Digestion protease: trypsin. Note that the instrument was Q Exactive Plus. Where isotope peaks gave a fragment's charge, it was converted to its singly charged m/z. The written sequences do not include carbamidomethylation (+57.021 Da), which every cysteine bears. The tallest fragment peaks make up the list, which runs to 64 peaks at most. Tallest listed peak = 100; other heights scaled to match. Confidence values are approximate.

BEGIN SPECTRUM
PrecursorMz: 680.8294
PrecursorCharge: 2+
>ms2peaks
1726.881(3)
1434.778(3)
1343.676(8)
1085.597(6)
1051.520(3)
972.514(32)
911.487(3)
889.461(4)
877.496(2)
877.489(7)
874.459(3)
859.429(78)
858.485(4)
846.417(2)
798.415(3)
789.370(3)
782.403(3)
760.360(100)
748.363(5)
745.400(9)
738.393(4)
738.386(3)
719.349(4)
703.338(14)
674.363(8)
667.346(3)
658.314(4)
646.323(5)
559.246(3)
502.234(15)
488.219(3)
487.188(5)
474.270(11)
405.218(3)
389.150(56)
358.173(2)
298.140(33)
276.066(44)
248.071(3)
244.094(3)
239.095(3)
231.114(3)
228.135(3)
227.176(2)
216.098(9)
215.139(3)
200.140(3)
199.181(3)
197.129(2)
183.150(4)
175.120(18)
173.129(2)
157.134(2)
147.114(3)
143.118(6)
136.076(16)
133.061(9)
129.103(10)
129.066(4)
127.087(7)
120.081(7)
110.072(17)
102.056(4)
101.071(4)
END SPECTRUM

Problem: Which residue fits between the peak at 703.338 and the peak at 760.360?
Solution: The gap equals 57.022 and corresponds to glycine (G), which has a residue mass of 57.021.

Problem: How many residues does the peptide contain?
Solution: Length: 13 residues.

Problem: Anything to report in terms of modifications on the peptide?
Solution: No, none.

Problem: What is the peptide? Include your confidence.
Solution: DCLLVGGGDVAER
Reliability: very high
Runners-up: none

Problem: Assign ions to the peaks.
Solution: 175.120 [y1], 474.270 [y4], 646.323 [y6], 703.338 [y7], 760.360 [y8], 859.429 [y9], 972.514 [y10], 1085.597 [y11], 276.066 [b2], 389.150 [b3], 502.234 [b4], 358.173 [y3-NH3], 248.071 [a2], 199.181 [int. LL-CO], 227.176 [int. LL], 102.056 [immonium E]

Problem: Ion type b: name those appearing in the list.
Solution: b2, b3 and b4.

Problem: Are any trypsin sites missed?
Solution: Missed sites: 0.

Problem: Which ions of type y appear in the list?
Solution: y1, y4, y6, y7, y8, y9, y10 and y11.